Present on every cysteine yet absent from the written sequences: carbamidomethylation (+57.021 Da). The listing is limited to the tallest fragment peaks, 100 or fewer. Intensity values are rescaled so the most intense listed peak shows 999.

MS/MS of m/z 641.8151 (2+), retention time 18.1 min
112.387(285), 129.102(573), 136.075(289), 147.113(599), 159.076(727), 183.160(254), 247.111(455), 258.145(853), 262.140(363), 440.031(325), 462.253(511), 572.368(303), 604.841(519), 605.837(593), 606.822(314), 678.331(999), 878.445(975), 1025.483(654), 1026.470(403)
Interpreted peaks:
- 147.11: y1
- 262.14: y2
- 462.25: y4
- 678.33: y6
- 878.45: y8
- 1025.48: y9
- 159.08: b2
- 258.15: b3
- 129.10: y1-H2O
- 247.11: internal VM[+15.9949]
Sequences that fit:
1. TGVM[+15.9949]SISESLDK - 99%
Precursor error: +2.7 ppm | Explained intensity: 67% | Bond coverage: 7 of 11 | Neutral mass: 1281.616 Da | Stretches of unproven order: T1-G2, S5-I6, S7-E8, S9-L10

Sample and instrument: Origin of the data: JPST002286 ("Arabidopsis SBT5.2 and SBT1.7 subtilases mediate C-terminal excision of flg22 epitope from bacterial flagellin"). Sample conditions: organism: Arabidopsis thaliana; strain: Columbia; material: native 2D gel piece of submerged culture medium; genotype: wild type; medium: B5 liquid medium with 1% sucrose; extract: in-gel Lys-C/trypsin digest. Proteins were proteolysed with trypsin. Acquisition details: instrument Q Exactive, fragmentation HCD.